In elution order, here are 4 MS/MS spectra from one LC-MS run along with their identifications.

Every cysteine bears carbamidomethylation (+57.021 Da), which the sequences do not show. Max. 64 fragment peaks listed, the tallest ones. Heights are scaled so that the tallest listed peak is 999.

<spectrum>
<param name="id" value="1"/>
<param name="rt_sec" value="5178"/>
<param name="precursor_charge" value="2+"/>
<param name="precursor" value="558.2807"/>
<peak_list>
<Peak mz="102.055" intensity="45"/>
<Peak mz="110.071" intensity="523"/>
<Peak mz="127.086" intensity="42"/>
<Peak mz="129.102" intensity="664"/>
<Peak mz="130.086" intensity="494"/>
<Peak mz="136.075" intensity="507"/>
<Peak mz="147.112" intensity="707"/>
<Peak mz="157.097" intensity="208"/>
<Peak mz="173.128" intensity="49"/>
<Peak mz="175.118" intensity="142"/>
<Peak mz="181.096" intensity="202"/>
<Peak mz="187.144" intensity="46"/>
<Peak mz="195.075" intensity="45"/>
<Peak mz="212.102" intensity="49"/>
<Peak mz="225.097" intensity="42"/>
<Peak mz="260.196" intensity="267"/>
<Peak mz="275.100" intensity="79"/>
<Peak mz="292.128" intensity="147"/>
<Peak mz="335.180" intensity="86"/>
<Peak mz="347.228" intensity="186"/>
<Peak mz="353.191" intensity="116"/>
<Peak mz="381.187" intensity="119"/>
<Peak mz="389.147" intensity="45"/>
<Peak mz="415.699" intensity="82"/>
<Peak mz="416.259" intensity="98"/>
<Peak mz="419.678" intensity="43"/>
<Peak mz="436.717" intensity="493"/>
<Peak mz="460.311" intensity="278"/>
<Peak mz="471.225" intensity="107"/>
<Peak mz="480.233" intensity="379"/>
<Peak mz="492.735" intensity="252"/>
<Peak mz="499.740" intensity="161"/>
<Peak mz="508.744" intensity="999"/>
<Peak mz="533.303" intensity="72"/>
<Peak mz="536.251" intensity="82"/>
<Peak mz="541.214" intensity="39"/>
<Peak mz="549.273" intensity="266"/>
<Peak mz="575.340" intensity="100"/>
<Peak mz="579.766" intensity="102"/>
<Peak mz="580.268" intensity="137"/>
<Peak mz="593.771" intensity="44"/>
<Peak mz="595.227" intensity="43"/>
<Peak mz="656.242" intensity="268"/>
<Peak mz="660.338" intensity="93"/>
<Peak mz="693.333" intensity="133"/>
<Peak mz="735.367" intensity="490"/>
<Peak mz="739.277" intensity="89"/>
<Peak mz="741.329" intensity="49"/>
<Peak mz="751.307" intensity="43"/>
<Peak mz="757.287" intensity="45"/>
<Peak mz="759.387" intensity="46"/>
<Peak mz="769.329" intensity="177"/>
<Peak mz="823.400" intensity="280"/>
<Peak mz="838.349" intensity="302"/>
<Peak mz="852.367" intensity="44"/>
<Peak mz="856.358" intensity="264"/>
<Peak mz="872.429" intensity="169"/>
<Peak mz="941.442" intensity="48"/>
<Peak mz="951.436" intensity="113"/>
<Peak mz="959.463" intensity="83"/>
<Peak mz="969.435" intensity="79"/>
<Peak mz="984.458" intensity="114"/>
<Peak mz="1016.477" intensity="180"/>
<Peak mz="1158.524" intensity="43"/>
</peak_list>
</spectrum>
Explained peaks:
| m/z | ion |
|---|---|
| 110.071 | H immonium |
| 129.102 | a2 |
| 130.086 | y1-NH3 |
| 147.112 | y1 |
| 157.097 | b2 |
| 225.097 | int. SH |
| 260.196 | y2 |
| 347.228 | y3 |
| 353.191 | a4 |
| 381.187 | b4 |
| 389.147 | int. CDL |
| 419.678 | b8-H2O^2+ |
| 436.717 | y7^2+ |
| 460.311 | y4 |
| 471.225 | y8-H2O^2+ |
| 480.233 | y8^2+ |
| 499.740 | y9-H2O^2+ |
| 508.744 | y9^2+ |
| 541.214 | b5 |
| 549.273 | parent-H2O^2+ |
| 575.340 | y5 |
| 656.242 | b6 |
| 735.367 | y6 |
| 741.329 | a7 |
| 769.329 | b7 |
| 838.349 | b8-H2O |
| 856.358 | b8 |
| 872.429 | y7 |
| 941.442 | y8-H2O |
| 951.436 | b9-H2O |
| 959.463 | y8 |
| 969.435 | b9 |
| 1016.477 | y9 |
Rank 1: VGSHCDLSLK (confidence 0.99)
Precursor error: +2.5 ppm
Neutral mass: 1114.547 Da
Stretches of unproven order: none

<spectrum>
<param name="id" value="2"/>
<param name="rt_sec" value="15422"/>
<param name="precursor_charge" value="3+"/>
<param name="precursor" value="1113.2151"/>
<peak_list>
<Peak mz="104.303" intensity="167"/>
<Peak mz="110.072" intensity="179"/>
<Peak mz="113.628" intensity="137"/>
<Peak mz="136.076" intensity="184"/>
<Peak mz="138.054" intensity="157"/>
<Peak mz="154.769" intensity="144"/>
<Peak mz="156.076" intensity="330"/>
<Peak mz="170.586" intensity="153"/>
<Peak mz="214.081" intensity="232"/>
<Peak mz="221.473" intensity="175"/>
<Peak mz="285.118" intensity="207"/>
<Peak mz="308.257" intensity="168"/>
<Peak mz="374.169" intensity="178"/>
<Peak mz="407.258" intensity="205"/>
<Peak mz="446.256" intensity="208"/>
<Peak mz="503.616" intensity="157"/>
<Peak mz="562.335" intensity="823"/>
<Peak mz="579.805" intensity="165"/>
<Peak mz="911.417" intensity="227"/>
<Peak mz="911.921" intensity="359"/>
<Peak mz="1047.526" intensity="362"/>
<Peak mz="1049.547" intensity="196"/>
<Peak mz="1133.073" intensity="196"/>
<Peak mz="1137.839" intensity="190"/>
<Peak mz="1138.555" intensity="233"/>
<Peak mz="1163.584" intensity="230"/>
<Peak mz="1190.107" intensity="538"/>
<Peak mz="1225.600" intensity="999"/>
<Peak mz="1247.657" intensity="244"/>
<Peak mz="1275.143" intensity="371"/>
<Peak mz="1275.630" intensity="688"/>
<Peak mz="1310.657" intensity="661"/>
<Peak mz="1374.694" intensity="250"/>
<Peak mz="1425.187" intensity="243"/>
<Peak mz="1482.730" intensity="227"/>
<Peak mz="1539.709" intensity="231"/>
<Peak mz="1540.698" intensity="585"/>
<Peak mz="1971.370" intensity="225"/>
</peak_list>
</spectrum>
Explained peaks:
| m/z | ion |
|---|---|
| 110.072 | H immonium |
| 136.076 | Y immonium |
| 156.076 | y1 |
| 214.081 | b3-H2O |
| 285.118 | b4-H2O |
| 374.169 | b5 |
| 562.335 | y5 |
| 1047.526 | y18^2+ |
| 1190.107 | y21^2+ |
| 1225.600 | y22^2+ |
| 1247.657 | y11 |
| 1275.143 | y23^2+ |
| 1310.657 | y24^2+ |
| 1374.694 | y25^2+ |
| 1482.730 | y27^2+ |
Rank 1: SGSAADTQAVADAVTYQLGFHSIELNEPPLVH (confidence 0.90)
Precursor error: -0.8 ppm
Neutral mass: 3336.623 Da
Stretches of unproven order: S1-A5, D6-T7, D12-V14, T15-H21, S22-E27, P28-V31

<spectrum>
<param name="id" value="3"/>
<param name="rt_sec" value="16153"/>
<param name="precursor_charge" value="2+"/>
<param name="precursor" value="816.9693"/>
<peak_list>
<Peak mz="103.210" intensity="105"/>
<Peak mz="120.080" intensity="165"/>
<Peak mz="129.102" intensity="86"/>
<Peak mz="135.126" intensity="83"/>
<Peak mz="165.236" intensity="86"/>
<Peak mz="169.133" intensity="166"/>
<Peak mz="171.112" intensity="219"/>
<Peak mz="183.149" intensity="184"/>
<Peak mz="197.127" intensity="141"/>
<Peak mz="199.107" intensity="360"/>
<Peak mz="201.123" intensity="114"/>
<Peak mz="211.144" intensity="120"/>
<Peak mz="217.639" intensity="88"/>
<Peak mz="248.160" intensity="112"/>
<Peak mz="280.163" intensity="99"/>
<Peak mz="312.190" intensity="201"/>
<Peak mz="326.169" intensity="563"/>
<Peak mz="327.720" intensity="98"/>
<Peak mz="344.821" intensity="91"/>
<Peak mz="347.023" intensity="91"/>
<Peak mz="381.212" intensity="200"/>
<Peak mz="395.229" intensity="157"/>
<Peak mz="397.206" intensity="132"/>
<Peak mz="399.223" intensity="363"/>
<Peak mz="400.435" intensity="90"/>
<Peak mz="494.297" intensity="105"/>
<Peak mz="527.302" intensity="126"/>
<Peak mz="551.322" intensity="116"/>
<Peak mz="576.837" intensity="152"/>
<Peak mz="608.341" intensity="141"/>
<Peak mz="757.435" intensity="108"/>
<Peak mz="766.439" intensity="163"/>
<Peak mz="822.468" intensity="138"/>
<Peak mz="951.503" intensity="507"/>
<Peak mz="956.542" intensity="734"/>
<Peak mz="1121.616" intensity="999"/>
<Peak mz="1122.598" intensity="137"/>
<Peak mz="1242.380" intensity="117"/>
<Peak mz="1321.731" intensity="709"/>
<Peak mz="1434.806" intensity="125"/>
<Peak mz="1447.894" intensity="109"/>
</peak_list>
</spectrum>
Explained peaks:
| m/z | ion |
|---|---|
| 120.080 | F immonium |
| 129.102 | y1-H2O |
| 171.112 | a2 |
| 183.149 | int. PL-CO |
| 199.107 | b2 |
| 201.123 | int. LS |
| 211.144 | int. PL |
| 248.160 | y2 |
| 312.190 | b3 |
| 381.212 | b4-H2O |
| 395.229 | y3 |
| 399.223 | b4 |
| 494.297 | y4 |
| 551.322 | y5 |
| 608.341 | y6 |
| 757.435 | y15-H2O^2+ |
| 766.439 | y15^2+ |
| 822.468 | y8 |
| 951.503 | y9 |
| 1121.616 | y11 |
| 1321.731 | y13 |
| 1434.806 | y14 |
Rank 1: TPLSLGIETLGGVFTK (confidence 0.90)
Precursor error: +6.5 ppm
Neutral mass: 1631.924 Da
Stretches of unproven order: G6-I7, T9-L10, T15-K16

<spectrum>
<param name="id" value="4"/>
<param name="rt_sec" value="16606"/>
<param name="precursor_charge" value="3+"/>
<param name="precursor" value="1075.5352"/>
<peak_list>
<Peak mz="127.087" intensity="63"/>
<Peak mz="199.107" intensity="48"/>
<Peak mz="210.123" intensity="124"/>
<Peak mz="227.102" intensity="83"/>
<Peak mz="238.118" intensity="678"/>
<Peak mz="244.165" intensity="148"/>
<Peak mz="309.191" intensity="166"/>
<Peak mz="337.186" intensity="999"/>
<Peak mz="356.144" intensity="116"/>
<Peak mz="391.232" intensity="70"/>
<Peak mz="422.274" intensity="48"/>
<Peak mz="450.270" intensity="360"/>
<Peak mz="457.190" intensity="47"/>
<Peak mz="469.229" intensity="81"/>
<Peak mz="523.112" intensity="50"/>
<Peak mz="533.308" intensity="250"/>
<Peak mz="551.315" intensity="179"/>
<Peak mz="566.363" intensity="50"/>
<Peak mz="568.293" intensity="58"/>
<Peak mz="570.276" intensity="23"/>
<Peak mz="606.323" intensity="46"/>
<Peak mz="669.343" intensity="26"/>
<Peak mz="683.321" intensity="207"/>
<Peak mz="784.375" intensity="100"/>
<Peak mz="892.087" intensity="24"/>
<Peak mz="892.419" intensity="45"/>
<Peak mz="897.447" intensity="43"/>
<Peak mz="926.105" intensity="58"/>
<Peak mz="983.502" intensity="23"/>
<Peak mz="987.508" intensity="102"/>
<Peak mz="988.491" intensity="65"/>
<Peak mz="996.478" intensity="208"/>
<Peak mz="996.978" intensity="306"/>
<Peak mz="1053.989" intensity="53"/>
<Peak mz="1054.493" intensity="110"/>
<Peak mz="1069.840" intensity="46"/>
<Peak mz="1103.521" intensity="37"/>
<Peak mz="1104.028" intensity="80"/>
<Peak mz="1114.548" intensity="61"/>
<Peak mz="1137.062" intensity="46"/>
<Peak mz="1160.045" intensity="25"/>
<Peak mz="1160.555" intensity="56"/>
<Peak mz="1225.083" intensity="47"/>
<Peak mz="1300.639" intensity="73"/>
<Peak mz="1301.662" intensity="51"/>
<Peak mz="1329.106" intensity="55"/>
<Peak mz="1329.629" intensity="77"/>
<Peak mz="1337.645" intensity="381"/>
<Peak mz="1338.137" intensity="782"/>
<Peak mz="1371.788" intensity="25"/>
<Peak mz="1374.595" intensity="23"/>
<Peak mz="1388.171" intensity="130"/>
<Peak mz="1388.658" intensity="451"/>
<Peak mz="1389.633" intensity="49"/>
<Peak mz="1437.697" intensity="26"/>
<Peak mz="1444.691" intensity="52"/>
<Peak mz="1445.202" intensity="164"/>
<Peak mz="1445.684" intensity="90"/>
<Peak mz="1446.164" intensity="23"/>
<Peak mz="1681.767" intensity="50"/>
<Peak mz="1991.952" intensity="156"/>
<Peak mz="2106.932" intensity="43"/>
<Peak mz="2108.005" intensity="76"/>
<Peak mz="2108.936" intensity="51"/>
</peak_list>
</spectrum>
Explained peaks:
| m/z | ion |
|---|---|
| 244.165 | y2 |
| 356.144 | int. PEE |
| 391.232 | y3 |
| 469.229 | int. PEEI |
| 533.308 | b5-H2O |
| 551.315 | b5 |
| 568.293 | int. PEEIV |
| 606.323 | y5 |
| 683.321 | int. PEEIVD |
| 983.502 | y8 |
| 996.478 | y17^2+ |
| 996.978 | y17^2+ isotope |
| 1053.989 | y18^2+ |
| 1054.493 | y18^2+ isotope |
| 1069.840 | parent-NH3^3+ |
| 1103.521 | y19^2+ |
| 1104.028 | y19^2+ isotope |
| 1114.548 | y9 |
| 1160.045 | y20^2+ |
| 1160.555 | y20^2+ isotope |
| 1300.639 | y11 |
| 1329.106 | y23-NH3^2+ |
| 1337.645 | y23^2+ |
| 1338.137 | y23^2+ isotope |
| 1437.697 | y12 |
| 1681.767 | y14 |
| 1991.952 | y17 |
| 2106.932 | y18 |
Rank 1: [Acetyl]-PQVIAPEEIVDPNVDEHSVMTYLSQFPK (confidence 0.90)
Precursor error: +2.8 ppm
Neutral mass: 3223.584 Da
Stretches of unproven order: P1-A5, P6-E8, P12-V14, D15-E16, S18-V19, T21-L23, S24-Q25, P27-K28

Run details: The sample comes from Homo sapiens. Conditions of this sample: fraction: 10. Fragmentation method: HCD.